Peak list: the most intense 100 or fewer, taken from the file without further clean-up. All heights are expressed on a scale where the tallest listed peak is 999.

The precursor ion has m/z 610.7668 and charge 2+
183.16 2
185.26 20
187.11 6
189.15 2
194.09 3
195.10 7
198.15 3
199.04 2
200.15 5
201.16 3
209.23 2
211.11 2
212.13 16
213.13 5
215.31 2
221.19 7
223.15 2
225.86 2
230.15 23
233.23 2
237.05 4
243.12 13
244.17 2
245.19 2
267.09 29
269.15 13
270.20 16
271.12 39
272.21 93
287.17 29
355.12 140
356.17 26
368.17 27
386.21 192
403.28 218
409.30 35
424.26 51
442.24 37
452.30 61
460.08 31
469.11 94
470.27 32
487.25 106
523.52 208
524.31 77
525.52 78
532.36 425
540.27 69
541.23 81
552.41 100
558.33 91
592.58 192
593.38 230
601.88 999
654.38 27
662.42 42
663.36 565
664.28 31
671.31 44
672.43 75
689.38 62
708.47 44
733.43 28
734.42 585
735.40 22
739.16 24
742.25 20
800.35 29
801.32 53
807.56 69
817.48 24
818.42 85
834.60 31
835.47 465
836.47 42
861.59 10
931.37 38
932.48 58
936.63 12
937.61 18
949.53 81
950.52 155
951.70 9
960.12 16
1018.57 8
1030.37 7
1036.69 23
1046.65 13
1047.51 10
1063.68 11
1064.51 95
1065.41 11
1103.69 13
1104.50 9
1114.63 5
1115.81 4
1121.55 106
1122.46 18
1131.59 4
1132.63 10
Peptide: VGNDTAMEMSR[Label:13C(6)15N(4)]
Confidence: almost certain, 99%
Modifications: a heavy SILAC label on R11; Elemental formula: C40[13C]6H79N11[15N]4O19S2; Mass error: -0.8 ppm; Observed mass: 1219.519 Da; Order not fixed by the main ion series: none
Identified fragments:
185.26	y(1)
271.12	b(3)
272.21	y(2)
368.17	b(4)-H2O
386.21	b(4)
403.28	y(3)
487.25	b(5)
532.36	y(4)
540.27	b(6)-H2O
541.23	b(6)-NH3
552.41	y(10)-H2O++
558.33	b(6)
601.88	p-H2O++
663.36	y(5)
664.28	y(5) 13C
671.31	b(7)-H2O
672.43	b(7)-NH3
689.38	b(7)
734.42	y(6)
735.40	y(6) 13C
800.35	b(8)-H2O
801.32	b(8)-NH3
817.48	y(7)-H2O
818.42	b(8)
835.47	y(7)
836.47	y(7) 13C
931.37	b(9)-H2O
949.53	b(9)
950.52	y(8)
951.70	y(8) 13C
1064.51	y(9)
1065.41	y(9) 13C
1121.55	y(10)
1122.46	y(10) 13C

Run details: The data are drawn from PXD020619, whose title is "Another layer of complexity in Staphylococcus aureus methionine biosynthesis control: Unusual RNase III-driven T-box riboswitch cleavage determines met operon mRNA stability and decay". Sample origin: Staphylococcus aureus subsp. aureus str. Newman. The sample: strain: Newman; material: cells; medium: chemically defined medium without methionine; treatment: methionine addition after methionine deprivation; dose: 10 mM methionine. Proteins were proteolysed with trypsin. Expect fragment mass errors of up to 0.5 m/z.